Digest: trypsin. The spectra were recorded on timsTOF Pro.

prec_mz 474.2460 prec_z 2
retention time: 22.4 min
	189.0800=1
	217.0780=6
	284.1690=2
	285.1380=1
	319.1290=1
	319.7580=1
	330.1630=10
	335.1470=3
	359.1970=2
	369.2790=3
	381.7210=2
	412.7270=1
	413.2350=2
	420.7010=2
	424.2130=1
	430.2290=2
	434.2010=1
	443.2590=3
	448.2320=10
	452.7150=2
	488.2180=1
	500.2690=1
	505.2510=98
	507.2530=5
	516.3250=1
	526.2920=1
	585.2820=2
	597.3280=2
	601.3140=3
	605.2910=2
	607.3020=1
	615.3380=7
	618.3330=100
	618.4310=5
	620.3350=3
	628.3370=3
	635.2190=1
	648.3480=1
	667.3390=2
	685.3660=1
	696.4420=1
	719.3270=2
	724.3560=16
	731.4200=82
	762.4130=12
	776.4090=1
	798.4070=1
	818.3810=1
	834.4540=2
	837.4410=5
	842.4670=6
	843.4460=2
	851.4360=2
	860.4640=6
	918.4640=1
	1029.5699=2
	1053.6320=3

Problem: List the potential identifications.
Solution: SELLGIC(cam)R, probability 99%

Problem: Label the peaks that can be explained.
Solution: b2 = 217.08 | b3 = 330.16 | y2 = 335.15 | ELLG internal = 413.24 | y3 = 448.23 | y4-NH3 = 488.22 | b5 = 500.27 | y4 = 505.25 | y5-NH3 = 601.31 | y5 = 618.33 | y6 = 731.42 | y7-NH3 = 843.45 | y7 = 860.46